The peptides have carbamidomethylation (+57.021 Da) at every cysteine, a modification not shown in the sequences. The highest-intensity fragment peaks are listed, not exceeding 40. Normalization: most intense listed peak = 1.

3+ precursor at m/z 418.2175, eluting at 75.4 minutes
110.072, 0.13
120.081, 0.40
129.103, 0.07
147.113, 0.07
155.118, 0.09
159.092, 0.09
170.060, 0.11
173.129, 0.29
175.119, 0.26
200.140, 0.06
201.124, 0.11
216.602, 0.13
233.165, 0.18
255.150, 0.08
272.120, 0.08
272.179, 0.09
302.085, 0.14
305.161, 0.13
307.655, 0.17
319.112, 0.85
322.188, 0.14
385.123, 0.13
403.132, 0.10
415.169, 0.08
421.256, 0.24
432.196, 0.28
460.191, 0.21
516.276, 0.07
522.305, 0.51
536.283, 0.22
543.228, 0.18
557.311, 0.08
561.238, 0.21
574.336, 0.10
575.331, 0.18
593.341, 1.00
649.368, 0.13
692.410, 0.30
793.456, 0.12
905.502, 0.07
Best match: FHFM(ox)PRFVR
Confidence: 60%
Other contenders: something else (confidence 40%)
Precursor neutral mass: 1251.631 Da
Peaks accounted for:
110.072, 0.13 <Imm-H>
120.081, 0.40 <Imm-F>
129.103, 0.07 <?>
147.113, 0.07 <?>
155.118, 0.09 <?>
159.092, 0.09 <?>
170.060, 0.11 <?>
173.129, 0.29 <?>
175.119, 0.26 <y1>
200.140, 0.06 <?>
201.124, 0.11 <?>
216.602, 0.13 <b3^2>
233.165, 0.18 <?>
255.150, 0.08 <?>
272.120, 0.08 <?>
272.179, 0.09 <?>
302.085, 0.14 <?>
305.161, 0.13 <?>
307.655, 0.17 <?>
319.112, 0.85 <?>
322.188, 0.14 <?>
385.123, 0.13 <?>
403.132, 0.10 <?>
415.169, 0.08 <?>
421.256, 0.24 <y3>
432.196, 0.28 <b3>
460.191, 0.21 <?>
516.276, 0.07 <?>
522.305, 0.51 <?>
536.283, 0.22 <?>
543.228, 0.18 <?>
557.311, 0.08 <?>
561.238, 0.21 <b4-H2O>
574.336, 0.10 <?>
575.331, 0.18 <?>
593.341, 1.00 <?>
649.368, 0.13 <?>
692.410, 0.30 <?>
793.456, 0.12 <?>
905.502, 0.07 <?>

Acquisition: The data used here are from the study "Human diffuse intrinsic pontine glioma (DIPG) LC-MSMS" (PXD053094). The sample was taken from Homo sapiens. Experimental condition: material: anti-Flag immunoprecipitate from whole-cell lysate; extract: Flag affinity pull-down, SDS-PAGE gel bands. Enzyme used for proteolysis: trypsin. Measured on Q Exactive HF (HCD).